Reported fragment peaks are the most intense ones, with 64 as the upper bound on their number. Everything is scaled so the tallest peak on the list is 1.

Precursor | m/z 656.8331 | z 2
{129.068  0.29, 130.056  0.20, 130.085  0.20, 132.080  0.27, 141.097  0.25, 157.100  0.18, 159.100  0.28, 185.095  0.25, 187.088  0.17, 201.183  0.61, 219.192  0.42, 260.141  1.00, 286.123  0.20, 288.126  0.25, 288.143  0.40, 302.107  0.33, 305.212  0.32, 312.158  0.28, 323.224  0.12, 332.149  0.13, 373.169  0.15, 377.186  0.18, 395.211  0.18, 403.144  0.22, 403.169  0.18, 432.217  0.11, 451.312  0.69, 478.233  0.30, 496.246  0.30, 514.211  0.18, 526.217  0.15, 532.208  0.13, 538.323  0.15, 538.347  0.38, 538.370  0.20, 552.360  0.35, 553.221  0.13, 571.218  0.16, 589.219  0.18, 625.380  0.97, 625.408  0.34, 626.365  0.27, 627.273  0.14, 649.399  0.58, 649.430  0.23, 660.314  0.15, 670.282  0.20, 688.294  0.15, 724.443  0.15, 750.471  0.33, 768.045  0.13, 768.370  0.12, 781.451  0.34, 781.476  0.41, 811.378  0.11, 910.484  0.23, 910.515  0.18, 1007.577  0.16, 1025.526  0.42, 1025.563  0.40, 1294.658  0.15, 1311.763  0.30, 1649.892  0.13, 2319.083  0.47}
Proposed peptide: TWDEGVSSK(itraq8)
Assignment confidence: 99%
PTMs: an iTRAQ 8-plex tag on K9 | Molecular formula: C50[13C]7H89N14[15N]O20 | Calculated mass: 1311.6613 Da | Precursor mass error: -7.4 ppm | Matched intensity: 32% | Backbone bonds with an ion: 7 of 8 | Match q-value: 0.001 | Precursor neutral mass: 1311.652 Da | Order taken from the database: T1-W2
Peak labels: 451.312 [y1 +K(itraq8)], 538.347 [y2 +S], 625.380 [y3 +S], 724.443 [y4 +V], 781.476 [y5 +G], 910.515 [y6 +E], 1025.526 [y7 +D], 403.169 [b3 +TWD], 532.208 [b4 +E], 589.219 [b5 +G], 688.294 [b6 +V], 571.218 [b5-H2O], 670.282 [b6-H2O], 260.141 [a2], 373.169 [internal-EGVS], 305.212 [whole tag]

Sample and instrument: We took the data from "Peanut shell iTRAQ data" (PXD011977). Species: Arachis hypogaea. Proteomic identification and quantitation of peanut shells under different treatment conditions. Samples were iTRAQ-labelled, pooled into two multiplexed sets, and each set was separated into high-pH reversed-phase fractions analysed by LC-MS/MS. Conditions of this sample: run type: fraction series; material: shell; extract: high-pH reversed-phase peptide fraction; itraq channels: mixed treatment conditions. Enzyme used for proteolysis: trypsin. The mass spectrometer used for acquisition was TripleTOF 5600.